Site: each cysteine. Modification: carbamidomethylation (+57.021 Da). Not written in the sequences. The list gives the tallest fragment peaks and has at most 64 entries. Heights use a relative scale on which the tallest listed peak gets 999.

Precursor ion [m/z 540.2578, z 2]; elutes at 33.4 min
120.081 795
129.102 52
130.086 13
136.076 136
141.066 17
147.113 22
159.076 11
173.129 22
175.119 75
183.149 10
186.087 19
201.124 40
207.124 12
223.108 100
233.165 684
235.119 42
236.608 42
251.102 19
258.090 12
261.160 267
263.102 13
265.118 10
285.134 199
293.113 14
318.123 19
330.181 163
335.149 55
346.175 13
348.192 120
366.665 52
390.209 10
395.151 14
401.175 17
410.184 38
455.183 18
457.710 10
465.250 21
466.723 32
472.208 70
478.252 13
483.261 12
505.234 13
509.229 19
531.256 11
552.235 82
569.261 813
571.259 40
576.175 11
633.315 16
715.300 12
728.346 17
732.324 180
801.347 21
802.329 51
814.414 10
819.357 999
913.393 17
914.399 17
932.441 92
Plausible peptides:
1. FLSYPHCR 99%
PTMs: only the fixed ones
Mass error: -0.7 ppm
Share of listed intensity explained: 92%
Backbone bonds with an ion: 7 of 7
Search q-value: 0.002
Order not fixed by the main ion series: none
Fragment assignments:
y6 819.357
y4 569.261
imm. F 120.081
a2 233.165
b2 261.160
y4++ 285.134
y5 732.324
b3-H2O 330.181
imm. Y 136.076
b3 348.192
int. SY-CO 223.108
y7 932.441
y4-NH3 552.235
y1 175.119
y3 472.208
y2 335.149
y5++ 366.665
y6-NH3 802.329
int. PH 235.119
int. LS 201.124
y6++ 410.184
y7++ 466.723
int. LS-CO 173.129
y6-H2O 801.347
y2-NH3 318.123
int. SY 251.102
y3-NH3 455.183
y6-H2O++ 401.175
int. PHC 395.151
y5-NH3 715.300
int. PH-CO 207.124
precursor-H2O++ 531.256

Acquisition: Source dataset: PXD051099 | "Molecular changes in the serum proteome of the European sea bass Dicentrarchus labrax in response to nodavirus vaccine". Species: Dicentrarchus labrax. enzyme=trypsin. Note that the instrument was Orbitrap Exploris 480.